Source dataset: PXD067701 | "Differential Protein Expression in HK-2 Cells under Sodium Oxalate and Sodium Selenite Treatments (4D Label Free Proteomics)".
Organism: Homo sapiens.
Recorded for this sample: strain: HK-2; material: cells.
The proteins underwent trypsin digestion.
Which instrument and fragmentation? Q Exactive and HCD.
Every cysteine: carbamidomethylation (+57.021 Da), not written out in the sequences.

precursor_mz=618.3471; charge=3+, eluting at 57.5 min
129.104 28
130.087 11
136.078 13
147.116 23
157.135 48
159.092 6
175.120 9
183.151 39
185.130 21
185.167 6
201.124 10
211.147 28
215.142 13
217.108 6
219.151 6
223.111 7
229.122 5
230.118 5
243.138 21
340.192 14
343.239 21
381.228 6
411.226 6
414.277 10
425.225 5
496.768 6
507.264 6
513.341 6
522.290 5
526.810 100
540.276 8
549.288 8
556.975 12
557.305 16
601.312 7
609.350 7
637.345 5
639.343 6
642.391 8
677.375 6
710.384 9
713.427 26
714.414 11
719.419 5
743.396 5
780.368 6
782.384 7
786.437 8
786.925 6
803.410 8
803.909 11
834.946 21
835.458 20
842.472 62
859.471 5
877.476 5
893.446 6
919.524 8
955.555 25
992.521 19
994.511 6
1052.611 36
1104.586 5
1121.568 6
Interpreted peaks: 157.135 (a2+); 129.104 (y1-H2O+); 147.116 (y1+); 185.130 (b2+); 834.946 (y15++); 992.521 (y8+); 130.087 (y1-NH3+); 782.384 (y6+); 496.768 (y8++); 425.225 (y3+)
Matches:
* IAPSGHGLKPLDIEFMK - 0.80